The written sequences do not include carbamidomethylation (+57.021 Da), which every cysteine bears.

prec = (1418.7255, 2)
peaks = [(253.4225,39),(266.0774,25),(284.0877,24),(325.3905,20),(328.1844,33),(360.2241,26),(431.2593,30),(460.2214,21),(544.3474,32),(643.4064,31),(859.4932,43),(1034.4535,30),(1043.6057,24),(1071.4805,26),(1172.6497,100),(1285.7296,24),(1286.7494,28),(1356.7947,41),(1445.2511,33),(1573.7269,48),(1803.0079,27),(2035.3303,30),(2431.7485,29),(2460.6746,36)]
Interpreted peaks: {"328.1844": "b3", "360.2241": "y3", "431.2593": "y4", "544.3474": "y5", "643.4064": "y6", "859.4932": "y8", "1043.6057": "y10", "1172.6497": "y11", "1285.7296": "y12", "1356.7947": "y13"}
Interpretation: LVDVSYGGENGFNQAIELASEVLANVK (probable)
Mods: none | Chemical formula: C125H198N32O43 | Theoretical neutral mass: 2835.4291 Da | Precursor error: +2.6 ppm | Explained intensity: 48% | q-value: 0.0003 | From protein: Eukaryotic peptide chain release factor subunit 1 (NEMVEDRAFT_v1g185421, A7S428) | Precursor neutral mass: 2835.436 Da | Order taken from the database: L1-D3, V4-Q14, L18-A19, S20-E21, N25-K27

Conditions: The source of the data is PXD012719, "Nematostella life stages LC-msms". Biological source: Nematostella vectensis. The proteins were cleaved with trypsin. Instrument used: Q Exactive. Fragmentation used: HCD.